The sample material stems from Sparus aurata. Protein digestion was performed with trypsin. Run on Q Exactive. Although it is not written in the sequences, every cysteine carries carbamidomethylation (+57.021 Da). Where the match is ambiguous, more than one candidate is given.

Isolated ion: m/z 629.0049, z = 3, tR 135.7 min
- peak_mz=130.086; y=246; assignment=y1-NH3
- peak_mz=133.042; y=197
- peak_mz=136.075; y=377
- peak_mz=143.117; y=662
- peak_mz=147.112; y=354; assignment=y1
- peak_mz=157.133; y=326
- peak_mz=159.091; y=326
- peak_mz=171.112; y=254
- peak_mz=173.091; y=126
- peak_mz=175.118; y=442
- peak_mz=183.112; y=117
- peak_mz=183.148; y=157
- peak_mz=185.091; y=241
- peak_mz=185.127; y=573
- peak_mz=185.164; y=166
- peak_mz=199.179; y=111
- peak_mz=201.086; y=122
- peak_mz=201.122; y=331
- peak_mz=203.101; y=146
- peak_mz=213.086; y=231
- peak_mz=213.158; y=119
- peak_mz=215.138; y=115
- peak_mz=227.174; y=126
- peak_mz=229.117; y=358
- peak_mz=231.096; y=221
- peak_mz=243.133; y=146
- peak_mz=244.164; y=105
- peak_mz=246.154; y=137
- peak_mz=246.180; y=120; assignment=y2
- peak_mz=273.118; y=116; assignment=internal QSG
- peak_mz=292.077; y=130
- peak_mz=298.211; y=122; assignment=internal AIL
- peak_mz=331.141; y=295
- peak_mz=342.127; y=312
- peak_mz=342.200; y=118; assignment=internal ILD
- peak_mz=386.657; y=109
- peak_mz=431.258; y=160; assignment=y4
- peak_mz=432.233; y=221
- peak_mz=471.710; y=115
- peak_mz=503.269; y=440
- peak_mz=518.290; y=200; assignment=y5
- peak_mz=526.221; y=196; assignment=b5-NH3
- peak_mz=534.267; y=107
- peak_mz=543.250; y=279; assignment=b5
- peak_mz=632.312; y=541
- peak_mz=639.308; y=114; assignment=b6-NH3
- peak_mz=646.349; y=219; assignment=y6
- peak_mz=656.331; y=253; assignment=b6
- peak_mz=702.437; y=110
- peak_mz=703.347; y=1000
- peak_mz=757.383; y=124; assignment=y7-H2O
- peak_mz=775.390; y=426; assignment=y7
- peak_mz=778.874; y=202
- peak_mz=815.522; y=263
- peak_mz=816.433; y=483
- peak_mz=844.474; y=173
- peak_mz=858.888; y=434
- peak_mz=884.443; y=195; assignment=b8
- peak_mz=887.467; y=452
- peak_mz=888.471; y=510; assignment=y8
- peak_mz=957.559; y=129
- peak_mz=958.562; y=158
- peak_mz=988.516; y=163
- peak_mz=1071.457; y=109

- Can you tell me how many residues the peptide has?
  17 residues.

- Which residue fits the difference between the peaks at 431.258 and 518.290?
  The gap is 87.032, which matches serine (S), residue mass 87.032.

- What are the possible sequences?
  1. QNTQAILDLLEQSGQVK: 0.99

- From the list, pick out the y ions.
  y1, y2, y4, y5, y6, y7 and y8.